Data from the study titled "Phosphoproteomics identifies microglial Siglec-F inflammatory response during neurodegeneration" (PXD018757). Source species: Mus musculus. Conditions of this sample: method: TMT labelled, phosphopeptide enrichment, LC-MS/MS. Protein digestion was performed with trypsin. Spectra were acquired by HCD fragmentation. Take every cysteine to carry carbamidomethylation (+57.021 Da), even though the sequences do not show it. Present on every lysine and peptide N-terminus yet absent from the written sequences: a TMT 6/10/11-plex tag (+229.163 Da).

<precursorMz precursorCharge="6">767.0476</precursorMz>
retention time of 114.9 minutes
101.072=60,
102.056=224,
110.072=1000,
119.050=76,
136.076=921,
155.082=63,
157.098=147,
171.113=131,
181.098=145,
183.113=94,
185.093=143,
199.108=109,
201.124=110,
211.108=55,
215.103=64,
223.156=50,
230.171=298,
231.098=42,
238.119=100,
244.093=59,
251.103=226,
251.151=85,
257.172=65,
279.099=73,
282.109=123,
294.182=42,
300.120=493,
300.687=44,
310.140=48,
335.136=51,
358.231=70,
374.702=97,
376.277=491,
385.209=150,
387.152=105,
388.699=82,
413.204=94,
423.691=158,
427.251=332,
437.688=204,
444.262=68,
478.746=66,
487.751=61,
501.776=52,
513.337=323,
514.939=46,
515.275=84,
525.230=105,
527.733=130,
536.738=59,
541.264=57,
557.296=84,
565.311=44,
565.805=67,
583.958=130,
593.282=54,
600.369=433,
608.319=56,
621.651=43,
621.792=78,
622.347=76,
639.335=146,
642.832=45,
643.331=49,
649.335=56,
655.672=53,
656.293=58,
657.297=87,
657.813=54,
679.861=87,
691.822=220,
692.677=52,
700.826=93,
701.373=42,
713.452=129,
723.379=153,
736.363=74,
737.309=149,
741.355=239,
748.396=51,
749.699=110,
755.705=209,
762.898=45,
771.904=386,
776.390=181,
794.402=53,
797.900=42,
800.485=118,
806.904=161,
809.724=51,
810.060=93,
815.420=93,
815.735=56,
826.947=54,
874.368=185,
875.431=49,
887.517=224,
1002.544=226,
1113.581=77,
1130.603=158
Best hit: QS(+79.97)PDHPTLGASVLHITENGPTEVDYSPSDIQDSSLSHK (confidence 99%)
PTMs: phosphorylation on S2
Chemical formula: C189[13C]8H309N50[15N]2O72P
Monoisotopic mass: 4596.2063 Da
Protein: Microtubule-associated protein 1B (Map1b, P14873)
Protein positions: 1661-1698
Species: Mus musculus
Neutral mass: 4596.242 Da
Order not shown by the fragments: P3-D4, P6-T7, A10-S11, V12-L13, T16-N18, G19-Y25
Annotation: {"101.072": "Q immonium", "102.056": "E immonium", "110.072": "H immonium", "136.076": "Y immonium", "155.082": "int(GP)", "157.098": "int(SP-CO)", "171.113": "int(LG)", "181.098": "int(PT-H2O)", "183.113": "int(SL-H2O)", "185.093": "int(SP)", "199.108": "int(PT)", "201.124": "int(SL)", "215.103": "int(VD)", "223.156": "int(LH-CO)", "230.171": "whole tag", "231.098": "int(TE)", "244.093": "int(EN)", "251.103": "int(YS)", "251.151": "int(LH)", "257.172": "y2^2", "279.099": "int(DY)", "282.109": "int(PSD-H2O)", "300.120": "int(PSD)", "300.687": "y3^2", "358.231": "b1", "376.277": "y1", "387.152": "int(SPSD)", "388.699": "b5-H3PO4^2", "413.204": "int(PSDI)", "427.251": "b2-H3PO4", "437.688": "b5^2", "444.262": "y6^2", "487.751": "b7-H3PO4^2", "501.776": "y7^2", "513.337": "y2", "514.939": "y12^3", "515.275": "y12^3 isotope", "525.230": "b2", "527.733": "b7-H2O^2", "536.738": "b7^2", "541.264": "int(PSDIQ)", "557.296": "y8-NH3^2", "565.805": "y8^2", "583.958": "b14^3", "593.282": "b8^2", "600.369": "y3", "608.319": "b10-H3PO4^2", "621.651": "b15^3", "621.792": "b9^2", "622.347": "y9^2", "639.335": "b4-H3PO4", "656.293": "int(PSDIQD)", "679.861": "y10^2", "691.822": "b11-H2O^2", "700.826": "b11^2", "701.373": "b12-H3PO4^2", "713.452": "y4", "723.379": "y11^2", "736.363": "b18^3", "737.309": "b4", "741.355": "b12-H2O^2", "762.898": "y12-H2O^2", "771.904": "y12^2", "776.390": "b5-H3PO4", "797.900": "b13-H2O^2", "800.485": "y5", "806.904": "b13^2", "815.420": "y13^2", "874.368": "b5", "875.431": "b14^2", "887.517": "y6", "1002.544": "y7", "1113.581": "y8-NH3", "1130.603": "y8"}